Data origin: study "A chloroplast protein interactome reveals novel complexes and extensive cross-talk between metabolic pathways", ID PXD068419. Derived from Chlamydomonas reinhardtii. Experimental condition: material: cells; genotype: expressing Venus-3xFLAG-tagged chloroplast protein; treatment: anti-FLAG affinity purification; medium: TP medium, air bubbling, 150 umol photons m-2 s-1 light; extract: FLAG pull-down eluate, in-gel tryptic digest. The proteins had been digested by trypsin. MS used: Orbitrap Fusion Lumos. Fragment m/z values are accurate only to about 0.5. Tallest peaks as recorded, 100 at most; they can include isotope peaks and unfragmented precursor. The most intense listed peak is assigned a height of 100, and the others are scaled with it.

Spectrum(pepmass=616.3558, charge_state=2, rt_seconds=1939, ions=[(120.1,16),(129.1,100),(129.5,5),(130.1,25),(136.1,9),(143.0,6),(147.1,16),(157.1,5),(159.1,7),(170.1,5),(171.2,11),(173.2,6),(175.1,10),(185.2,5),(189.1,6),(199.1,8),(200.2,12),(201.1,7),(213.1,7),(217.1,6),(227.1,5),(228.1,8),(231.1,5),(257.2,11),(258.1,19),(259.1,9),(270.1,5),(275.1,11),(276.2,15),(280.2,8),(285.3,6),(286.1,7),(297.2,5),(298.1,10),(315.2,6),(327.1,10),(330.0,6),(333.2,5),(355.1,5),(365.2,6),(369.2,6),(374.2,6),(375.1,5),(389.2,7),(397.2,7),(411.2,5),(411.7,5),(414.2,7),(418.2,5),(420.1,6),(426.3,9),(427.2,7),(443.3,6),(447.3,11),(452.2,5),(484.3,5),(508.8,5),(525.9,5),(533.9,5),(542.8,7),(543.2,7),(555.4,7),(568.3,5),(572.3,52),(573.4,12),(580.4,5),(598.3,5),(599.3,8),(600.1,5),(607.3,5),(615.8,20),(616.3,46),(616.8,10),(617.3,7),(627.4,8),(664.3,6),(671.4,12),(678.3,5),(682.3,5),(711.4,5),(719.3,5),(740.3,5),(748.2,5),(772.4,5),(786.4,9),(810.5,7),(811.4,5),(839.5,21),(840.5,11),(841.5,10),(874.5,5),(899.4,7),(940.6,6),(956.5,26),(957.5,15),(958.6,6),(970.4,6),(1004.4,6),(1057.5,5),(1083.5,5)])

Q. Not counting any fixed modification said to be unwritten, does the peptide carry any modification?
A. Nope.

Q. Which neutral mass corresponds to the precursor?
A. Computed: 1230.697 Da. Method: (m/z − 1.00728) × 2.

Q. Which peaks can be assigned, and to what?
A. 129.1: y1-H2O | 147.1: y1 | 257.2: y2-H2O | 258.1: b2-H2O or y2-NH3 | 275.1: y2 | 276.2: b2 | 315.2: b3-H2O | 333.2: b3 | 374.2: y3 | 418.2: a4 | 572.3: y5 | 573.4: y5 M+1 | 671.4: y6 | 786.4: y7 | 899.4: y8 | 940.6: b9-NH3 | 956.5: y9 | 957.5: b9 | 958.6: b9 M+1 | 1057.5: a10

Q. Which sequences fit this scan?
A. FKGLDVPTVQK
Probability correct: 99%

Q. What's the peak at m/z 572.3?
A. You are looking at y5 at m/z 572.3, which corresponds to the last 5 residues (PTVQK), charge 1+.

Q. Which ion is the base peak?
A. That peak, m/z 129.1, is y1-H2O: the last residue (K), charge 1+ after loss of water.

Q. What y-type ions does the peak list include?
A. y1, y2, y3, y5, y6, y7, y8 and y9.